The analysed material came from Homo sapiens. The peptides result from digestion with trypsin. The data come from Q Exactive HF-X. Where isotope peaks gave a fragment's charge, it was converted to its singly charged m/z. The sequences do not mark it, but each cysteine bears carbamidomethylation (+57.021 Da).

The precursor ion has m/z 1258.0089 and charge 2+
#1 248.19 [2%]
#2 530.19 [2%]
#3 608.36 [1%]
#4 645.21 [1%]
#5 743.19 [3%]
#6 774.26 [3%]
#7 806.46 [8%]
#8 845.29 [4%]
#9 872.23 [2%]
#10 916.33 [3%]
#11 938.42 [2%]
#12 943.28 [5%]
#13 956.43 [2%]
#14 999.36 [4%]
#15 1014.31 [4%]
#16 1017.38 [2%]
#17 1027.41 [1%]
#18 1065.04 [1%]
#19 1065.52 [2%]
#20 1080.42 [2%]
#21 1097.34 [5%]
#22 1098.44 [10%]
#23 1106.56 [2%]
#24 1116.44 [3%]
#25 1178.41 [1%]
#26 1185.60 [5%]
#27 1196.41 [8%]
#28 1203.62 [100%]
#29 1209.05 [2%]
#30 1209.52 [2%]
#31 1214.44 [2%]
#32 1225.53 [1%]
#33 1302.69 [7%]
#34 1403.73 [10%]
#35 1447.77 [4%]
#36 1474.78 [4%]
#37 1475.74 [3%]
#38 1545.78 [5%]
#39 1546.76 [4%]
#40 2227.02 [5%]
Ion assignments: 248.19 [y2] | 608.36 [y6] | 806.46 [y8] | 1106.56 [y11] | 1203.62 [y12] | 1302.69 [y13] | 1403.73 [y14] | 1474.78 [y15] | 1185.60 [y12-H2O] | 743.19 [b6-H3PO4] | 872.23 [b7-H3PO4] | 943.28 [b8-H3PO4] | 1014.31 [b9-H3PO4] | 1214.44 [b11-H3PO4]
Proposed peptide: FS[Phospho]DS[Phospho]EDEAATVPGNEPTTASTPK[Label:2H(4)]
Assignment confidence: probable
Modified residues: phosphorylation on S2, phosphorylation on S4 and a SILAC label on K23
Molecular formula: C98H149[2H]4N25O48P2
Calculated mass: 2514.0026 Da
Mass error: +0.3 ppm
Explained intensity: 66%
Bonds covered: 8 of 22
Species: Homo sapiens